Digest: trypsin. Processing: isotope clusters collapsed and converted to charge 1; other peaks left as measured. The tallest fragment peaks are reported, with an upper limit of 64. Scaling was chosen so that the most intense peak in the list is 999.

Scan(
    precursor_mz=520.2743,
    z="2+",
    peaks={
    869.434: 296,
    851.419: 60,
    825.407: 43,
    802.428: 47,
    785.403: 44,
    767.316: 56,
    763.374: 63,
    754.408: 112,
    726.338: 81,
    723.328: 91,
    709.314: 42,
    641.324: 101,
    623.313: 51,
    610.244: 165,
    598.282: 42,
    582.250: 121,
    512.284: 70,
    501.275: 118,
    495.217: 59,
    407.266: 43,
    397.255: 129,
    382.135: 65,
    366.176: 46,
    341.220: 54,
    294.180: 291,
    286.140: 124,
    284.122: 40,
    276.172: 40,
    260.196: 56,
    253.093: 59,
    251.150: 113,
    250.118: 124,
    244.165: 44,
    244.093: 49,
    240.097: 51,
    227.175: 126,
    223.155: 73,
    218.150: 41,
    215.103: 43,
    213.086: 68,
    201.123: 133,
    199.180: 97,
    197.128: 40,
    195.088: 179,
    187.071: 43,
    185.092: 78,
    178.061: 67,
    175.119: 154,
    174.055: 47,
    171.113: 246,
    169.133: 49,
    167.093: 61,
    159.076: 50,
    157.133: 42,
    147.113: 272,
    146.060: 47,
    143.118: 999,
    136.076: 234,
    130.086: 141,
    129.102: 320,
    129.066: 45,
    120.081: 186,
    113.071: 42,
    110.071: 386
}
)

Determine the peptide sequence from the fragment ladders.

The precursor ion (m/z 520.2743, charge 2+) has a neutral mass of 1038.534 Da.

The y ions, taken from the C-terminus, build up from water plus a proton (19.018):
y1 147.113: +128.095 = K
y2 260.196: +113.083 = L/I
y3 397.255: +137.059 = H
y4 512.284: +115.029 = D
y5 641.324: +129.040 = E
y6 754.408: +113.084 = L/I
y7 869.434: +115.026 = D
Spacing between the final y ion and MH+: 170.11 = a gap that fits A + V, or G + L/I (order open)

b series | from N-terminus | start H+ (1.007):
b2 171.113: +170.106 = a gap that fits A + V, or G + L/I (order open)
b3 286.140: +115.027 = D

So far the sequence reads (170.106 Da)DLEDHLK, with masses in place of the unread parts. Any L could be I.

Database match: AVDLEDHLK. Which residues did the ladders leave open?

The gap of 170.106 is AV, calculated 170.106.
Whole peptide: calculated 1038.535 Da, measured 1038.534.

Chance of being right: 99%
Labelled peaks:
143.118: a2
110.071: Imm-H
129.102: y1-H2O
869.434: y7
147.113: y1
171.113: b2
130.086: y1-NH3
397.255: y3
286.140: b3
251.150: HL internal
754.408: y6
641.324: y5
223.155: HL-CO internal
512.284: y4
382.135: EDH internal
851.419: y7-H2O
253.093: DH internal
495.217: LEDH internal
260.196: y2
623.313: y5-H2O
366.176: DHL internal
215.103: VD internal